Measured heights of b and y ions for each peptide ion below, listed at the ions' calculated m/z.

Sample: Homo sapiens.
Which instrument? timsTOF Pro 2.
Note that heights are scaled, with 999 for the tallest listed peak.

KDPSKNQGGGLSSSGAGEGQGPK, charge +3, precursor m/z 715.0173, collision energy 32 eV
244.129 620 b2
301.187 402 y3
670.352 632 b6
672.331 241 y7
673.321 103 y16(2+)
743.368 562 y8
794.372 792 y18(2+)
800.390 321 y9
858.419 517 y19(2+)
887.422 930 y10
921.932 758 b20(2+)
950.443 562 b21(2+)
950.461 723 y21(2+)
974.454 999 y11
1061.486 620 y12

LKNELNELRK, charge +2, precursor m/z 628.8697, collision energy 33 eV
356.229 897 b3
416.298 999 y3
485.272 410 b4
545.341 230 y4
598.356 704 b5
659.383 692 y5
772.468 282 y6
901.510 487 y7
1015.553 640 y8

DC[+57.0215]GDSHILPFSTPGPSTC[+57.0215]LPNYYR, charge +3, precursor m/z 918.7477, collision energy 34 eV
338.182 130 y2
413.216 363 y6(2+)
493.232 360 y7(2+)
498.216 99 b9(2+)
535.145 162 b5
571.750 442 b10(2+)
615.266 248 b11(2+)
615.289 108 y4
635.798 270 y10(2+)
664.309 334 y11(2+)
672.204 134 b6
712.341 474 y5
712.835 999 y12(2+)
714.317 248 b13(2+)
742.827 35 b14(2+)
763.359 245 y13(2+)
785.288 204 b7
825.425 64 y6
898.372 216 b8
928.935 248 y16(2+)
965.409 242 b18(2+)
985.456 118 y7
985.477 118 y17(2+)
1021.951 204 b19(2+)
1086.504 194 y8
1127.499 70 b21(2+)
1142.494 73 b10
1173.536 216 y9
1229.526 181 b11
1270.589 102 y10
1290.562 334 b23(2+)
1327.610 108 y11
1330.573 188 b12
1424.663 153 y12
1484.647 124 b14

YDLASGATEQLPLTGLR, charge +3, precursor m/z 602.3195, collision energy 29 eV
279.098 406 b2
328.708 319 y6(2+)
392.182 501 b3
446.272 274 y4
463.219 340 b4
550.251 116 b5
559.356 216 y5
607.272 307 b6
656.409 999 y6
678.309 199 b7
769.493 348 y7
779.357 199 b8
897.552 257 y8
908.400 120 b9
1026.594 224 y9
1036.458 319 b10
1127.642 236 y10
1255.700 37 y12

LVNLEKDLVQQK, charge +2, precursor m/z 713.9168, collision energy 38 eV
213.160 550 b2
275.171 457 y2
327.203 852 b3
403.230 364 y3
440.287 77 b4
502.298 488 y4
569.329 325 b5
615.382 674 y5
730.409 999 y6
812.451 743 b7
858.504 403 y7
925.535 147 b8
987.547 713 y8
1024.604 225 b9
1100.631 542 y9
1214.674 380 y10

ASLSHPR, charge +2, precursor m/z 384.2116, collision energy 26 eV
272.160 80 b3
272.172 352 y2
409.231 167 y3
496.251 156 b5
496.263 999 y4
593.304 77 b6
609.347 425 y5
696.379 401 y6

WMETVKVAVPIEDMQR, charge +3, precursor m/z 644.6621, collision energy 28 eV
444.716 946 y7(2+)
473.247 96 b8(2+)
548.217 457 b4
549.245 924 y4
571.307 478 b10(2+)
643.350 924 y11(2+)
678.288 829 y5
791.372 999 y6
807.930 584 y14(2+)
874.449 96 b7
888.424 967 y7
945.486 340 b8
1044.555 96 b9
1058.530 531 y9

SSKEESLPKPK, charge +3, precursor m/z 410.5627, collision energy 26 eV
244.166 999 y2
303.166 326 b3
372.261 404 y3
432.209 632 b4
469.313 409 y4
528.308 393 y9(2+)
561.251 191 b5
582.397 435 y5
648.284 326 b6
669.429 274 y6
798.472 191 y7